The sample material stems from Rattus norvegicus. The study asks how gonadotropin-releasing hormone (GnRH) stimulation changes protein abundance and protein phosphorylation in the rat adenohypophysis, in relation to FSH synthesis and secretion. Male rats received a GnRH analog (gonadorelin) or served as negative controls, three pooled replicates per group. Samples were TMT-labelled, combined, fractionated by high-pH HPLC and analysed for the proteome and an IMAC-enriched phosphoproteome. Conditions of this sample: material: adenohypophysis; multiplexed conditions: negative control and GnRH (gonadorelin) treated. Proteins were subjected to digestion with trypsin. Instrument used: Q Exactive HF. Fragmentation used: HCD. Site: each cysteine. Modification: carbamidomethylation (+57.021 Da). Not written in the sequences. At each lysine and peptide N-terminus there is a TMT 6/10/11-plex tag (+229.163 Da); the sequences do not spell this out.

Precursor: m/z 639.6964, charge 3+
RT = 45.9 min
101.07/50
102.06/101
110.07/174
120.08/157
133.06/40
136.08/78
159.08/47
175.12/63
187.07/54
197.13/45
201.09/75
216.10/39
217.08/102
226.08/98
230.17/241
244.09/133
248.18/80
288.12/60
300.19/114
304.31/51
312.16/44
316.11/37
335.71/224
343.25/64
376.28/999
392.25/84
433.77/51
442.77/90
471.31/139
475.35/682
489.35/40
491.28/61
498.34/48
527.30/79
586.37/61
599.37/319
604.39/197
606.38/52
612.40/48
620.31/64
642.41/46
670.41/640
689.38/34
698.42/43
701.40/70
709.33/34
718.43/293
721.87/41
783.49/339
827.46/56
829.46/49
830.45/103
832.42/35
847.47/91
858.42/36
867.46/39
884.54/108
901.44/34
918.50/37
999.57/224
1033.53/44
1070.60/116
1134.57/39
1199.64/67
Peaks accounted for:
Imm-Q 101.07
Imm-E 102.06
internal-DA-CO 159.08
internal-DA 187.07
internal-AE 201.09
internal-EN-CO 216.10
internal-TD 217.08
internal-EN-H2O 226.08
intact tag 230.17
internal-EN 244.09
internal-TDA 288.12
internal-DAE 316.11
b1 343.25
y1 376.28
b2 471.31
y2 475.35
y3-H2O 586.37
b3 599.37
y3 604.39
a4 642.41
b4 670.41
y4-NH3 701.40
y4 718.43
b5 783.49
y5-H2O 829.46
y5-NH3 830.45
y5 847.47
b6 884.54
y6 918.50
b7 999.57
y7 1033.53
b8 1070.60
b9 1199.64
Suggested sequence: LQQALTDAENEVK
Confidence: 99%
Elemental formula: C77[13C]8H143N19[15N]2O28; Monoisotopic mass: 1916.0621 Da; Precursor error: +2.8 ppm; Intensity explained: 73%; Neutral mass: 1916.067 Da; Order not fixed by the main ion series: none